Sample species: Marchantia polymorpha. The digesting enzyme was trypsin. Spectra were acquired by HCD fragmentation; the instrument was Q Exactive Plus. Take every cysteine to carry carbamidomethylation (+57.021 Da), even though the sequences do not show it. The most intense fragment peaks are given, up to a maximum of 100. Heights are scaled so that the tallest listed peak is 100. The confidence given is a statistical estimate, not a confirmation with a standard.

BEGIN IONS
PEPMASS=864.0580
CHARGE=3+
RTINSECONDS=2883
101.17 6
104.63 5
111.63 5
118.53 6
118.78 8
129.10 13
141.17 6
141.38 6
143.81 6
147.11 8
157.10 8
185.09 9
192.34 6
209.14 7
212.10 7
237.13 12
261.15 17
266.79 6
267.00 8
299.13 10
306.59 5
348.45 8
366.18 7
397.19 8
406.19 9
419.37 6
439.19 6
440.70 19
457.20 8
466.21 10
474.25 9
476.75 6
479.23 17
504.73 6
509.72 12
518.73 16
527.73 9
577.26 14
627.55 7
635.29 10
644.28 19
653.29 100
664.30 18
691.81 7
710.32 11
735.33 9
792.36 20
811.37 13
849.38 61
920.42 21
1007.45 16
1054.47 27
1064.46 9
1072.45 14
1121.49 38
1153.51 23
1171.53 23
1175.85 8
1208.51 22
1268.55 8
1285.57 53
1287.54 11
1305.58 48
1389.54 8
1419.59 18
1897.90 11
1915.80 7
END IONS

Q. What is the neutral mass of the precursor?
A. 2589.152 Da, from (m/z − 1.00728) × 3.

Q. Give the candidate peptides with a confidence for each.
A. HVEWTGTSSSVNPSGGSAGGAGQSMNK 99%

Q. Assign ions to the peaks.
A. 147.11 is y1; 261.15 is y2; 479.23 is y4; 664.30 is y6; 735.33 is y7; 792.36 is y8; 849.38 is y9; 920.42 is y10; 1007.45 is y11; 1064.46 is y12; 1121.49 is y13; 1208.51 is y14; 1305.58 is y15; 1419.59 is y16; 237.13 is b2; 366.18 is b3; 653.29 is b5; 710.32 is b6; 811.37 is b7; 406.19 is b7(2+); 1072.45 is b10; 1171.53 is b11; 1285.57 is b12; 691.81 is b13(2+); 129.10 is y1-H2O; 1287.54 is y15-H2O; 644.28 is y15-H2O(2+); 635.29 is b5-H2O; 397.19 is b7-H2O(2+); 440.70 is b8-H2O(2+); 1054.47 is b10-H2O; 527.73 is b10-H2O(2+); 1153.51 is b11-H2O; 577.26 is b11-H2O(2+); 1268.55 is b12-NH3; 209.14 is a2; 157.10 is int. PS-CO; 185.09 is int. PS; 212.10 is int. NP; 299.13 is int. NPS; 457.20 is int. PSGGSA

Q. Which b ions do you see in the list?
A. b2, b3, b5, b6, b7, b10, b11, b12 and b13.